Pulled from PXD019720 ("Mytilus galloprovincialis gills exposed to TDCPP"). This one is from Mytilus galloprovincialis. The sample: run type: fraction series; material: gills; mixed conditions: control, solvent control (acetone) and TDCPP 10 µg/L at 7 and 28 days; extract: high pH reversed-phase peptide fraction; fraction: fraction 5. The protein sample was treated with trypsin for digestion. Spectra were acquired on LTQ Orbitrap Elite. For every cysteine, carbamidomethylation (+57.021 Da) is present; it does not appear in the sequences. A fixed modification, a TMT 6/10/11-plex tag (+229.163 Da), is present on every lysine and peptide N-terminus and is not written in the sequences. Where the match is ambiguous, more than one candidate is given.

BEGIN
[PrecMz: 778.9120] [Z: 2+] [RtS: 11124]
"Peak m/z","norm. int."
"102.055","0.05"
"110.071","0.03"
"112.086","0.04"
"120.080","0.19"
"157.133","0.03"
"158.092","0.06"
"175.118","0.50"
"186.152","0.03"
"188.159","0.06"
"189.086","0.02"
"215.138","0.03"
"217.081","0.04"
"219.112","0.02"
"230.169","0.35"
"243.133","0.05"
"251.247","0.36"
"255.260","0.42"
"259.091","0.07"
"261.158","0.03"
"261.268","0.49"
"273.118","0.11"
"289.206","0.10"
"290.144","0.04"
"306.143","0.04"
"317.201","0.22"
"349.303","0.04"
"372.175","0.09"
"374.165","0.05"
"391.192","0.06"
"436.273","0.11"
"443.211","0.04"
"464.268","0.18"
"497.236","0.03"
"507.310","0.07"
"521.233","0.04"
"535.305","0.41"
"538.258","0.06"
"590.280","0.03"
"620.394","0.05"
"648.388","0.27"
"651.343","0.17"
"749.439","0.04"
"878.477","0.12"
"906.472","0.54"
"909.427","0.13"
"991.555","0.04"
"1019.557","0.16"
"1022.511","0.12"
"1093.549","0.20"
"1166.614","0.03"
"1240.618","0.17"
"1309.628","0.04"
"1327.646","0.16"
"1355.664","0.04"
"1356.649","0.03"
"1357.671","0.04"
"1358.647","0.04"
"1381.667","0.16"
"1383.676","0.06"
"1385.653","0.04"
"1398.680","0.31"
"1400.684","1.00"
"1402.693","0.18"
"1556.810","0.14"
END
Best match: SFAIEELFTDR
Reliability: almost certain
Modified residues: only the fixed ones | Molecular formula: C68[13C]4H110N15[15N]O22 | Calculated monoisotopic mass: 1555.8085 Da | Precursor error: +0.6 ppm | Explained intensity: 59% | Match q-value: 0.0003 | From protein: ADF-H domain-containing protein (MGAL_10B004338, A0A8B6CBH0) | Residues: 14-24 | Species: Mytilus galloprovincialis | Observed mass: 1555.809 Da
Identified fragments: y1 +R at 175.118, y2 +D at 290.144, y3 +T at 391.192, y4 +F at 538.258, y5 +L at 651.343, y7 +EE at 909.427, y8 +I at 1022.511, y9 +A at 1093.549, y10 +F at 1240.618, b1 +S at 317.201, b2 +F at 464.268, b3 +A at 535.305, b4 +I at 648.388, b6 +EE at 906.472, b7 +L at 1019.557, b8 +F at 1166.614, y1-NH3 at 158.092, y2-NH3 at 273.118, y3-NH3 at 374.165, y4-NH3 at 521.233, a1 at 289.206, a2 at 436.273, a3 at 507.310, a4 at 620.394, a6 at 878.477, a7 at 991.555, precursor at 1556.810, int(TD-CO) at 189.086, int(IE-CO) at 215.138, int(TD) at 217.081, int(FA) at 219.112, int(IE) at 243.133, int(EE) at 259.091, int(LF) at 261.158, int(IEE) at 372.175, int(AIEE) at 443.211, E immonium at 102.055, R-NH3 immonium at 112.086, F immonium at 120.080, whole tag at 230.169